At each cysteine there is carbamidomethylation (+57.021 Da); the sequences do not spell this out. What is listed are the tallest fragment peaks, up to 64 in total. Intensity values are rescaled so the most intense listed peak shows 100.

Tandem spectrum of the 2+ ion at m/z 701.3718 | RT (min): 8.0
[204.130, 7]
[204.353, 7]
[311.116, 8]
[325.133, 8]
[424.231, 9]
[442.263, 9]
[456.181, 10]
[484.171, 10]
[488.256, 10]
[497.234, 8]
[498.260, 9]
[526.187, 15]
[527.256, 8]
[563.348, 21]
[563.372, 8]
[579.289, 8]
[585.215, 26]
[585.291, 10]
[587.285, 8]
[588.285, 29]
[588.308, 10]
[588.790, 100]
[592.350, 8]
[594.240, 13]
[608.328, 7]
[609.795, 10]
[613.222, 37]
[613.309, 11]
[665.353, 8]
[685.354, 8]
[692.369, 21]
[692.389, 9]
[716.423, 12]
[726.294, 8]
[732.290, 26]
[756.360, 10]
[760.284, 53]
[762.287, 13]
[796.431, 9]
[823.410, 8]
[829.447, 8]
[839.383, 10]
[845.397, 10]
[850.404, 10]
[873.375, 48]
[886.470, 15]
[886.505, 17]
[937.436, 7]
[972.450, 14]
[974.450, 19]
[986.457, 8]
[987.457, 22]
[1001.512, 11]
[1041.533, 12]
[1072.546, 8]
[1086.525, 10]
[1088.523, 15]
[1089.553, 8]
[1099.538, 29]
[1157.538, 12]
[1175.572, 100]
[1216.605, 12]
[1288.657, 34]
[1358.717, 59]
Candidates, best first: unidentified
Observed mass: 1400.729 Da

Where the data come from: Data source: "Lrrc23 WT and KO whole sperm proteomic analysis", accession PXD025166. Derived from Mus musculus. Sample conditions: material: sperm; genotype: wild type; extract: urea lysate, trypsin digest. Cleaved with trypsin. Instrument = timsTOF Pro.